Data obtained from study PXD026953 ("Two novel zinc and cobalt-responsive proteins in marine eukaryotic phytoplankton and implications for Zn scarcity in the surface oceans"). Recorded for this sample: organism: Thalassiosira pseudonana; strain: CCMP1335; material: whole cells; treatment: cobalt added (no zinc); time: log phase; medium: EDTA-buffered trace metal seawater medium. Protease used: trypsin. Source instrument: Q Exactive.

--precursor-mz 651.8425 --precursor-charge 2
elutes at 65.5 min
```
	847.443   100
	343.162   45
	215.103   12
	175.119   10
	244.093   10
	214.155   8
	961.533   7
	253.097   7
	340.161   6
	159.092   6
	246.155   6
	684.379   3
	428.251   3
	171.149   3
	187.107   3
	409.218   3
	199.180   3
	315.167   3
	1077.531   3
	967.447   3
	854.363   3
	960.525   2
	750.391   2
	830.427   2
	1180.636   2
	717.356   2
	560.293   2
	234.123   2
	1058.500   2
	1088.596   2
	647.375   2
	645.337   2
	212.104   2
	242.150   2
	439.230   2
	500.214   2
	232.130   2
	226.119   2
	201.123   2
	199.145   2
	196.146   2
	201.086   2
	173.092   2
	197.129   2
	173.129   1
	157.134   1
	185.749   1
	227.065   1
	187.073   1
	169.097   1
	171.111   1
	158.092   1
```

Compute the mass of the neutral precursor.
M = (m/z − 1.00728) × 2 = 1301.670 Da.

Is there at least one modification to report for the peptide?
No, there is none to report.

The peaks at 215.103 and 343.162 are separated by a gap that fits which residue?
The difference is 128.059, which corresponds to glutamine (Q), residue mass 128.059.

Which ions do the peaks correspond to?
y1 +R	175.119
y3 +FS	409.218
y6 +NQV	750.391
y7 +P	847.443
y8 +I	960.525
y9 +Q	1088.596
b2 +VD	215.103
b3 +Q	343.162
y1-NH3	158.092
a2	187.107
a3	315.167
int(PN)	212.104
int(QI-CO)	214.155
int(QI)	242.150
int(DQ)	244.093
int(PNQ)	340.161
int(PNQV)	439.230

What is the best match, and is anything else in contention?
1. VDQIPNQVFSR 0.99

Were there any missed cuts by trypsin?
There are none.